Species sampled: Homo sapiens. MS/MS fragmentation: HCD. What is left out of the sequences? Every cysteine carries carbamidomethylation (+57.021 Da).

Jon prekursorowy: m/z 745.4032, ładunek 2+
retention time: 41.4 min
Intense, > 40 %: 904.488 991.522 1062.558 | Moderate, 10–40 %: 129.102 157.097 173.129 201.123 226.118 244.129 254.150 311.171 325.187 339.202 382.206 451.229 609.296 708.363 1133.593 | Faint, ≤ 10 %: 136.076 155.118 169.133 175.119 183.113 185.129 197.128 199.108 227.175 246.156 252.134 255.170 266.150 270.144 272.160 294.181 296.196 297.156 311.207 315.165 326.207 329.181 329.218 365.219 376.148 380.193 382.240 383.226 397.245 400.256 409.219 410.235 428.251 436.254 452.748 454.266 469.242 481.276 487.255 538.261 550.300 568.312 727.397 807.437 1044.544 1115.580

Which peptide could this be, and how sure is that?
GVSLAASPVVAEYAR - firm, 99%

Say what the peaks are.
  175.12 y(1)
  246.16 y(2)
  409.22 y(3)
  538.26 y(4)
  609.30 y(5)
  708.36 y(6)
  807.44 y(7)
  904.49 y(8)
  452.75 y(8)²⁺
  991.52 y(9)
  1062.56 y(10)
  1133.59 y(11)
  157.10 b(2)
  244.13 b(3)
  428.25 b(5)
  487.26 y(9)-H2O²⁺
  1044.54 y(10)-H2O
  1115.58 y(11)-H2O
  226.12 b(3)-H2O
  339.20 b(4)-H2O
  410.24 b(5)-H2O
  481.28 b(6)-H2O
  568.31 b(7)-H2O
  129.10 a(2)
  400.26 a(5)
  169.13 PV-CO internal
  173.13 SL-CO internal
  183.11 SL-H2O internal
  185.13 LA internal
  197.13 PV internal
  201.12 SL internal
  254.15 SLA-H2O internal
  272.16 SLA internal
  296.20 PVV internal
  383.23 SPVV internal
  136.08 imm(Y)

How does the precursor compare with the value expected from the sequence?
Compared with the calculated m/z (745.4041), the error amounts to -1.2 ppm.